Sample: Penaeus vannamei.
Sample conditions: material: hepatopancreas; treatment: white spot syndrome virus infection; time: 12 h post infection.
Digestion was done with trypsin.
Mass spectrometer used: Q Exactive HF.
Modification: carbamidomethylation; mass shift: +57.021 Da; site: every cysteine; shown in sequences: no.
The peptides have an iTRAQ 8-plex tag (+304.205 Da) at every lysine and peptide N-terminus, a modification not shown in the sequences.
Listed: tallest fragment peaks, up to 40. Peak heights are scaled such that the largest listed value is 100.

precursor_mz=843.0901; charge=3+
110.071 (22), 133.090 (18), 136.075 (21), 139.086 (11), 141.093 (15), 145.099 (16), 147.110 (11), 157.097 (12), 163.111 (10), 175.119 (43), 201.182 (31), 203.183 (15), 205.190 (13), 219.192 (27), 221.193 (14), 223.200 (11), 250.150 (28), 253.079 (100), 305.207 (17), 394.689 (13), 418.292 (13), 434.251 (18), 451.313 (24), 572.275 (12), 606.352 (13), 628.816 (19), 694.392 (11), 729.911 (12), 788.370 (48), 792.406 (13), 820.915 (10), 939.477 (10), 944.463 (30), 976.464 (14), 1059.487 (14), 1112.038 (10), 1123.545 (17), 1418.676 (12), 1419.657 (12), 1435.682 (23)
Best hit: ETDGVESVIIVDGVPCVGAER and a sodium ion in place of a proton (+21.982 Da), position not fixed by the fragments (0.40) / something unlisted (0.60)
Precursor neutral mass: 2526.248 Da
Matched peaks: y1 (175.12), y7 (788.37), y7^2+ (394.69), y9 (944.46), y10 (1059.49), y18^2+ (939.48), b1 (434.25)